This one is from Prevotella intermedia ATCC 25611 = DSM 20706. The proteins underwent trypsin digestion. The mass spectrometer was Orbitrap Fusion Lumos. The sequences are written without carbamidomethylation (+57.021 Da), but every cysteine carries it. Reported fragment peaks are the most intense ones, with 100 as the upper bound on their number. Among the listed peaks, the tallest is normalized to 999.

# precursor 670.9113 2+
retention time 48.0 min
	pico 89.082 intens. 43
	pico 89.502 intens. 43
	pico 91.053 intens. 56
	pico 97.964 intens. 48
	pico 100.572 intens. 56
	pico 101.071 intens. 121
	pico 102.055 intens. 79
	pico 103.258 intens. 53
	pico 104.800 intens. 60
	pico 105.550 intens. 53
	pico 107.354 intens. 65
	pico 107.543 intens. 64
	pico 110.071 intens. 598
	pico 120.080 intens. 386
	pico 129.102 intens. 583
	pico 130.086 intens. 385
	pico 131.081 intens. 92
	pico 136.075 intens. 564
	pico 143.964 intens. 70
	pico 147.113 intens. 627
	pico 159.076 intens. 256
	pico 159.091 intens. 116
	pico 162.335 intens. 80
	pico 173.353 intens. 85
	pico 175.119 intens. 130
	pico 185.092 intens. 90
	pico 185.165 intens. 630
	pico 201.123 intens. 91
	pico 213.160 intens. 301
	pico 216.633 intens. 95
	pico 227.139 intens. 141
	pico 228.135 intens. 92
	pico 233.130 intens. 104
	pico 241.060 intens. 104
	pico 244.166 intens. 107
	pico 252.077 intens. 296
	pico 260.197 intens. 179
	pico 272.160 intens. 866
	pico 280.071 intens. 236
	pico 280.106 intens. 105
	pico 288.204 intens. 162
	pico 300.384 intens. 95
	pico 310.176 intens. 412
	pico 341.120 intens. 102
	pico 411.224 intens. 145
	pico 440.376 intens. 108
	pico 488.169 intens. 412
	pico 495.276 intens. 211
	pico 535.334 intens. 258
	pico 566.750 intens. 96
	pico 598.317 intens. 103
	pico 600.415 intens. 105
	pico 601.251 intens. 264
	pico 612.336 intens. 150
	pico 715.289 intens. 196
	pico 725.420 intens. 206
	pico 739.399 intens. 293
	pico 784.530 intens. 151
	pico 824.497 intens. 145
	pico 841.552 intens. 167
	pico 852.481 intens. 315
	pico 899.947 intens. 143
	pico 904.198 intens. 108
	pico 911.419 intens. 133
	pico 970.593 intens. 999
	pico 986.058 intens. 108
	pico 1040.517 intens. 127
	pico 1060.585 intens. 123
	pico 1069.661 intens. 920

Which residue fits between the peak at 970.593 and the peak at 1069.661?
Spacing 99.068 -> valine (V), residue mass 99.068.

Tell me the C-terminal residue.
Lysine, written K.

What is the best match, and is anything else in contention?
SAIVEGLAQLIVK
Match probability: 98%
Next best: -

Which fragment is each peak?
101.071	Imm-Q
102.055	Imm-E
129.102	y1-H2O
130.086	y1-NH3
131.081	a2
147.113	y1
159.076	b2
244.166	a3
272.160	b3
535.334	y10²⁺
784.530	y7
841.552	y8
970.593	y9
1069.661	y10